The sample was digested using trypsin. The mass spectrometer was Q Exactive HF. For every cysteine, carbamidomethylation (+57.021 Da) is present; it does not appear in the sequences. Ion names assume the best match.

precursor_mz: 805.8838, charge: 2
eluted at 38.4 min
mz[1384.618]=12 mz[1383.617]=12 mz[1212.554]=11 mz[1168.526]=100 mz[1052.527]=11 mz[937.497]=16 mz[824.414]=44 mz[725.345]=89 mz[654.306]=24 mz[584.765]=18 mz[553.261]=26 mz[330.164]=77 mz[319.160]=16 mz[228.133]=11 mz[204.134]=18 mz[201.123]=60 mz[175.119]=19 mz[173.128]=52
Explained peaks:
- y2 +GK, 204.134
- y3 +D, 319.160
- y5 +SF, 553.261
- y6 +T, 654.306
- y7 +A, 725.345
- y8 +V, 824.414
- y9 +L, 937.497
- y10 +D, 1052.527
- y11 +C, 1212.554
- y13 +GN, 1383.617
- b2 +IN, 228.133
- y13 M+1, 1384.618
Sequence: INGNCDLVATSFDGK
Confidence: 0.90
Next best: none
Formula: C67H107N19O25S
Calculated monoisotopic mass: 1609.7406 Da
Bonds covered: 10 of 14
Residues whose order the peaks leave open: I1-N2, G3-N4, S11-F12, G14-K15